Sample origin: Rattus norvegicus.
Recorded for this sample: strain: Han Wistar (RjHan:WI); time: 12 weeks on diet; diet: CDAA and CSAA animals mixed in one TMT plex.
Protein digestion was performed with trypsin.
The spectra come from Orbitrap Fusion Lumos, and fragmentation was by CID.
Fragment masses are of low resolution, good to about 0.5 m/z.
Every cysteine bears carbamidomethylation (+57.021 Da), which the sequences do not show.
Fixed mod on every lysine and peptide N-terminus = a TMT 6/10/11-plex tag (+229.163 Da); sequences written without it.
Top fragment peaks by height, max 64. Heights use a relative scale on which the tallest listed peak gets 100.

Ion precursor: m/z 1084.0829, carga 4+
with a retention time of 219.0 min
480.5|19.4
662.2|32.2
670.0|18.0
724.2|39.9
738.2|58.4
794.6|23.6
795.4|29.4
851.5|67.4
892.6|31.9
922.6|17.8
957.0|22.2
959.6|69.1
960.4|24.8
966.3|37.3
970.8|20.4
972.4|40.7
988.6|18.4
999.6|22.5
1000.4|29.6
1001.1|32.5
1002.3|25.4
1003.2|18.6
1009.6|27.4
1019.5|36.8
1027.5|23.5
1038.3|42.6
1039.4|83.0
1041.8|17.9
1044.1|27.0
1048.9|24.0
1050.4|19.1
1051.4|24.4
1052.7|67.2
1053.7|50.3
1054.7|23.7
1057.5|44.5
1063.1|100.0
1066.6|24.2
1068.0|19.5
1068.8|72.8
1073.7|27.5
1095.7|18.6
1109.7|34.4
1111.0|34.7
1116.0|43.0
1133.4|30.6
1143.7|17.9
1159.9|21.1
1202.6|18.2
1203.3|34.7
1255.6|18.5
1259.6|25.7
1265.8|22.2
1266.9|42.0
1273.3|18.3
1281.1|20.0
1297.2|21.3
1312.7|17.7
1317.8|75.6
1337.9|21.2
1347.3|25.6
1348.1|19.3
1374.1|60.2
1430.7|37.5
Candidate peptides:
- GLVPVLENTQGHLITESVITCEYLDEAYPEKK - high, 90%
Elemental formula: C186[13C]12H317N42[15N]3O60S | Monoisotopic mass: 4332.3172 Da | Share of listed intensity explained: 27% | Cleavages seen: 9 of 31 | Protein: Glutathione S-transferase omega-1 (Gsto1, Q9Z339) | Protein positions: 70-101 | Cleavage: one end was not made by the enzyme | Order taken from the database: G1-G11, I14-T15, V18-I19, T20-D25, E26-Y28, P29-K32
Identified fragments:
480.5|19.4 y4++
662.2|32.2 y7++
670.0|18.0 unknown
724.2|39.9 unknown
738.2|58.4 b12++
794.6|23.6 b13++
795.4|29.4 unknown
851.5|67.4 unknown
892.6|31.9 unknown
922.6|17.8 unknown
957.0|22.2 unknown
959.6|69.1 y4
960.4|24.8 y4 13C
966.3|37.3 b16++
970.8|20.4 unknown
972.4|40.7 unknown
988.6|18.4 unknown
999.6|22.5 unknown
1000.4|29.6 unknown
1001.1|32.5 unknown
1002.3|25.4 unknown
1003.2|18.6 unknown
1009.6|27.4 b17++
1019.5|36.8 unknown
1027.5|23.5 unknown
1038.3|42.6 unknown
1039.4|83.0 unknown
1041.8|17.9 unknown
1044.1|27.0 unknown
1048.9|24.0 unknown
1050.4|19.1 unknown
1051.4|24.4 unknown
1052.7|67.2 y13++
1053.7|50.3 unknown
1054.7|23.7 unknown
1057.5|44.5 unknown
1063.1|100.0 unknown
1066.6|24.2 unknown
1068.0|19.5 unknown
1068.8|72.8 unknown
1073.7|27.5 unknown
1095.7|18.6 unknown
1109.7|34.4 unknown
1111.0|34.7 unknown
1116.0|43.0 b19++
1133.4|30.6 unknown
1143.7|17.9 unknown
1159.9|21.1 unknown
1202.6|18.2 y16++
1203.3|34.7 unknown
1255.6|18.5 unknown
1259.6|25.7 unknown
1265.8|22.2 unknown
1266.9|42.0 y17++
1273.3|18.3 unknown
1281.1|20.0 unknown
1297.2|21.3 unknown
1312.7|17.7 unknown
1317.8|75.6 unknown
1337.9|21.2 b11
1347.3|25.6 unknown
1348.1|19.3 unknown
1374.1|60.2 y19++
1430.7|37.5 y20++